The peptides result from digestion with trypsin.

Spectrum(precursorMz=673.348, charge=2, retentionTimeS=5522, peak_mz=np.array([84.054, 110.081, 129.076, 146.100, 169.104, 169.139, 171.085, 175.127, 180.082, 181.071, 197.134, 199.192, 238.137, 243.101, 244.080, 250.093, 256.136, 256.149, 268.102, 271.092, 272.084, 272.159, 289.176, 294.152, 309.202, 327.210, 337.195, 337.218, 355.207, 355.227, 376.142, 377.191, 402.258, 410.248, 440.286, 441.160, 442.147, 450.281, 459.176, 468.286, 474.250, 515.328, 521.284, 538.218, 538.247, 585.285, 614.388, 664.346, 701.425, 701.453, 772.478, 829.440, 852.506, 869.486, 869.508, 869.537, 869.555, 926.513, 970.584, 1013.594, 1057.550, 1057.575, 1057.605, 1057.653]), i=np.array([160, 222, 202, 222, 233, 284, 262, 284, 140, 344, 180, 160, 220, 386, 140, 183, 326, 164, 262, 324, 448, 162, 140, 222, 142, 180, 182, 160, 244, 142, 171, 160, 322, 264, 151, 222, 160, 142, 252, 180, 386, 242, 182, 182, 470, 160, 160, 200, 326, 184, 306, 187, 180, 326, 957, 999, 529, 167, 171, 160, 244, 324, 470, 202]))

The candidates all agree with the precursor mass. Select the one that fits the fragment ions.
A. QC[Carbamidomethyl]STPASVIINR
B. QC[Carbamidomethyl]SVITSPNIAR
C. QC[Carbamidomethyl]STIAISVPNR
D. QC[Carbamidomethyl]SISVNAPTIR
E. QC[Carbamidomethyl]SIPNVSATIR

Option: A; peptide: QC[Carbamidomethyl]STPASVIINR.

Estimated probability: 99%
Fragment assignments: y4 at 515.328, y5 at 614.388, y6 at 701.425, y7 at 772.478, y8 at 869.508, y9 at 970.584, y10 at 1057.605, b10 at 1057.550, y8-NH3 at 852.506, prec-H2O++ at 664.346